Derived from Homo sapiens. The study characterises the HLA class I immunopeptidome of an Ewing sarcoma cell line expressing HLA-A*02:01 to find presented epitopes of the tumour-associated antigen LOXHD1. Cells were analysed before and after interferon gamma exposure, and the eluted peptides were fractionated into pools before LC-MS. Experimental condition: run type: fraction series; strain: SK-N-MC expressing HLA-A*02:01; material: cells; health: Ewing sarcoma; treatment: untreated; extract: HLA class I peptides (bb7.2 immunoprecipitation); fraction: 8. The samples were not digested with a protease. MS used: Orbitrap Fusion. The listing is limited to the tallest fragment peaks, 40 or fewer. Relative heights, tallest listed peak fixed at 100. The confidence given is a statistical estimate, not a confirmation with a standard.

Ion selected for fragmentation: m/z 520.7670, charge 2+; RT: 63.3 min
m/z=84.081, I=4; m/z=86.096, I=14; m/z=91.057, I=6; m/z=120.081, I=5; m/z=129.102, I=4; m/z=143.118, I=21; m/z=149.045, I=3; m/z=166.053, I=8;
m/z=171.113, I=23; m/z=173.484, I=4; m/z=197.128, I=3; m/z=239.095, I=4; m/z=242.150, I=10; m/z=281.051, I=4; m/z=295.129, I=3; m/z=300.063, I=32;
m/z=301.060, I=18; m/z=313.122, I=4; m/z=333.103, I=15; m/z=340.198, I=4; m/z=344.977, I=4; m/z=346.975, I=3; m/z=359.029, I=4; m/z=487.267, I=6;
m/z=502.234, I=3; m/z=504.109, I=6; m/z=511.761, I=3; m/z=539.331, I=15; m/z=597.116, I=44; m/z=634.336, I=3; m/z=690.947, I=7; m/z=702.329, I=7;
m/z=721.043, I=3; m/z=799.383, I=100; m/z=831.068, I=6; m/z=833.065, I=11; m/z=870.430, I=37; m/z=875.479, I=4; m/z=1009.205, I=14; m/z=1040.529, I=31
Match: GLAPNKFFM(+15.99)
Confidence: high
PTMs: oxidation on M9
Theoretical neutral mass: 1039.5161 Da
Explained intensity: 50%
Bonds covered: 5 of 8
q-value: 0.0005
Taxon: Homo sapiens
Precursor neutral mass: 1039.519 Da
Order not shown by the fragments: G1-L2, N5-F7
Ions assigned: imm K-NH3 (84.081) | imm L/I (86.096) | imm F (120.081) | a2 (143.118) | y1 (166.053) | b2 (171.113) | b3 (242.150) | y2 (313.122) | internal PNK (340.198) | internal PNKF (487.267) | precursor-H2O(2+) (511.761) | internal PNKFF (634.336) | y5 (702.329) | y6 (799.383) | b8 (875.479) | precursor (1040.529)